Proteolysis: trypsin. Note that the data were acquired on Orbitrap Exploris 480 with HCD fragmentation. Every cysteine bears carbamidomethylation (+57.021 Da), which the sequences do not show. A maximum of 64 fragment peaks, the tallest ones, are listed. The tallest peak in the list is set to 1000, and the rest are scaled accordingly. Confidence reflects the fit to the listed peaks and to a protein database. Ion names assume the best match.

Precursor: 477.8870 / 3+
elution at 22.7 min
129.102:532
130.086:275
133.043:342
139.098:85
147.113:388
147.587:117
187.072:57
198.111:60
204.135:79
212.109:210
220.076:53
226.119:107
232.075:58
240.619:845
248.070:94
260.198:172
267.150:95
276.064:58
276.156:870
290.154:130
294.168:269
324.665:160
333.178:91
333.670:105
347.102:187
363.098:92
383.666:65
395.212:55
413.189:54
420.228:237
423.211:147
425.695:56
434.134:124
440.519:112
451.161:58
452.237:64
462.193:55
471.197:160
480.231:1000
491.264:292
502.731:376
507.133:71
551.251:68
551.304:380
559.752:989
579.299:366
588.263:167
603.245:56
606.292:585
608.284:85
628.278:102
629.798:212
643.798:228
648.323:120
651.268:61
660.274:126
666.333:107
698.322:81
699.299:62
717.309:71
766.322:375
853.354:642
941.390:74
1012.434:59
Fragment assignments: 129.102 -> y1-H2O; 130.086 -> y1-NH3; 133.043 -> Imm-C(cam); 147.113 -> y1; 147.587 -> b2^2; 187.072 -> int. EG; 212.109 -> b3^2; 220.076 -> int. SC-CO; 232.075 -> int. AC; 240.619 -> b4^2; 248.070 -> int. SC; 260.198 -> y2; 276.064 -> int. CD; 276.156 -> b2-H2O; 290.154 -> b5^2; 294.168 -> b2; 324.665 -> b6-H2O^2; 333.670 -> b6^2; 347.102 -> int. CDA; 363.098 -> int. SCD; 383.666 -> y6^2; 395.212 -> a3; 420.228 -> y3; 423.211 -> b3; 434.134 -> int. SCDA; 452.237 -> a4; 462.193 -> b8-H2O^2; 471.197 -> b8^2; 480.231 -> b4; 491.264 -> y4; 507.133 -> int. CDAC; 551.304 -> a5; 579.299 -> b5; 606.292 -> y5; 648.323 -> b6-H2O; 666.333 -> b6; 766.322 -> y6; 853.354 -> y7; 941.390 -> b8; 1012.434 -> b9
Call: RHEGVSCDACLK
ID confidence: almost certain, 99%
Mods: only the fixed ones | Formula: C56H94N20O20S2 | Calculated monoisotopic mass: 1430.6395 Da | Matched intensity: 74% | Cleavages seen: 10 of 11 | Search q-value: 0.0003 | Precursor neutral mass: 1430.639 Da | Residues the ladder does not order: R1-H2